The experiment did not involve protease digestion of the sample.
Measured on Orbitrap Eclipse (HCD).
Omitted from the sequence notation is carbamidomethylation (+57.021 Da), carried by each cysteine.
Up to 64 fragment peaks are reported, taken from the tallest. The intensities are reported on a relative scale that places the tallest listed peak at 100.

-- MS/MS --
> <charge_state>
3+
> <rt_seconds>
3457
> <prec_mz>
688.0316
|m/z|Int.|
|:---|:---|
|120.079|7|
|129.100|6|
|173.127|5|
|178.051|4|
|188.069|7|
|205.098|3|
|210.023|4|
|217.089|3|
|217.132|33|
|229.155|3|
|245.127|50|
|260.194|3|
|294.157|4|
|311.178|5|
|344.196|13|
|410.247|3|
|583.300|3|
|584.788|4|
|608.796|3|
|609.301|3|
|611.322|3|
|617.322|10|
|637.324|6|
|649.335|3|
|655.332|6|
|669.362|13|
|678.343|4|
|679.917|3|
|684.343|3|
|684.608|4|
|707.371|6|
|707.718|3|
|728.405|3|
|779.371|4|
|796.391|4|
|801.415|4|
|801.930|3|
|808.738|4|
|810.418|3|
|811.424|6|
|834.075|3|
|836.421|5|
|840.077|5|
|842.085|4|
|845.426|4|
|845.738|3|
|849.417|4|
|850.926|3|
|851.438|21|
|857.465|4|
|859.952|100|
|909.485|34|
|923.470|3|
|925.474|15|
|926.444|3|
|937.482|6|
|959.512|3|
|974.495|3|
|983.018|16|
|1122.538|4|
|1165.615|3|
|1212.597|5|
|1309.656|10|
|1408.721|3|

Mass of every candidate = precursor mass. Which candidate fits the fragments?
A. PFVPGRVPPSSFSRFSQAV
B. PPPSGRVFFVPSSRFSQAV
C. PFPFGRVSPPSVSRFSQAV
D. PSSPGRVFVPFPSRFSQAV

PFVPGRVPPSSFSRFSQAV (A). Matched b and y ion counts: 11 for A, 3 for B, 5 for C and 3 for D.

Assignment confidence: high
Fragment assignments: 120.079: Imm-F | 217.132: a2 | 245.127: b2 | 344.196: b3 | 410.247: internal-VPGR | 655.332: y12++ | 811.424: y15++ | 851.438: y16-NH3++ | 859.952: y16++ | 909.485: y17++ | 923.470: y8-H2O | 937.482: b17++ | 974.495: y18-NH3++ | 983.018: y18++ | 1212.597: y11 | 1309.656: y12 | 1408.721: y13